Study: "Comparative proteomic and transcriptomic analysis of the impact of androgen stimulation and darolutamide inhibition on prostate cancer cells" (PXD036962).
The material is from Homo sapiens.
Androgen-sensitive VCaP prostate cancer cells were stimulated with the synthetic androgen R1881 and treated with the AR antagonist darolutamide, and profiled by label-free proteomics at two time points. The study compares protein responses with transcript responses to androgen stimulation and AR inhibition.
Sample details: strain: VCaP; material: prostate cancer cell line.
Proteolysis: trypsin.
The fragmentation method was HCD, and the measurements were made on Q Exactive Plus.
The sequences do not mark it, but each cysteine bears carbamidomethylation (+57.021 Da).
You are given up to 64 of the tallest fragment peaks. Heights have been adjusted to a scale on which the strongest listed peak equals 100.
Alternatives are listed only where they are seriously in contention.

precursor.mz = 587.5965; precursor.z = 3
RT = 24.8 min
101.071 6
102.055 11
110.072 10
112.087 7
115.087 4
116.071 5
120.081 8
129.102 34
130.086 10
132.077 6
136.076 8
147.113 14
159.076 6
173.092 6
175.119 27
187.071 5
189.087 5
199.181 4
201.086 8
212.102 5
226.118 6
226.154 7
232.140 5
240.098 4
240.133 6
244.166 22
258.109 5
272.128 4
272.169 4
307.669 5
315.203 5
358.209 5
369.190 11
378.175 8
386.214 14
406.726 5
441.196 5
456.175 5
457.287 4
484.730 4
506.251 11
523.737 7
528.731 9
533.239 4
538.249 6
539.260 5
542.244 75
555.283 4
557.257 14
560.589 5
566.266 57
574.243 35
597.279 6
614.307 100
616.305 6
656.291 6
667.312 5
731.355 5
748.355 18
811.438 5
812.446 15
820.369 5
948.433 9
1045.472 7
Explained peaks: imm(E) = 102.055, imm(R-NH3) = 112.087, y1 = 175.119, y3-NH3 = 369.190, y3 = 386.214, precursor-CH4SO+++ = 566.266, b9++ = 574.243, y5-NH3 = 597.279, y5 = 614.307, y11-NH3++ = 656.291
Best match: M[Oxidation]REDRDVNDPMPNR
P(correct): 60%
Other contenders: anything else (confidence 40%)